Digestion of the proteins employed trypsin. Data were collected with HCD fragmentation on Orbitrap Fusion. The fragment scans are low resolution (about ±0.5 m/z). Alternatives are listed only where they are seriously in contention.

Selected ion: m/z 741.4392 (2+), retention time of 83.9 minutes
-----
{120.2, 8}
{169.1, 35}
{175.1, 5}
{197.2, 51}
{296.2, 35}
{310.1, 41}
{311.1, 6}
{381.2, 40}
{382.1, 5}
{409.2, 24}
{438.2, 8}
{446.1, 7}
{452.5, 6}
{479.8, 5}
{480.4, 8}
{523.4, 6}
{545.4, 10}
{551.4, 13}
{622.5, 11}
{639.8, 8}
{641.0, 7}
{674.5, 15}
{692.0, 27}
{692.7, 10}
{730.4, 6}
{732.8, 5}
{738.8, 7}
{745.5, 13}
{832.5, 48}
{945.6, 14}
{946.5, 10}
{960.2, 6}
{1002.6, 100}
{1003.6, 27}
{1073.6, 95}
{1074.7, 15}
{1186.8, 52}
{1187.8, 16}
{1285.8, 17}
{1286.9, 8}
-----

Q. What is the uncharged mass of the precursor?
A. The m/z less the proton mass (1.00728), all multiplied by 2, is 1480.864 Da.

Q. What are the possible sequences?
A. VPVLAGLSAEVSALR
Confidence: 99%

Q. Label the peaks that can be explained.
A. [(175.1, "y1"), (545.4, "y5"), (674.5, "y6"), (745.5, "y7"), (832.5, "y8"), (945.6, "y9"), (1002.6, "y10"), (1073.6, "y11"), (1186.8, "y12"), (1285.8, "y13"), (692.0, "y14^2"), (197.2, "b2"), (296.2, "b3"), (409.2, "b4"), (480.4, "b5"), (169.1, "a2"), (452.5, "a5"), (622.5, "a7"), (946.5, "y9 13C"), (1003.6, "y10 13C"), (1074.7, "y11 13C"), (1187.8, "y12 13C"), (1286.9, "y13 13C")]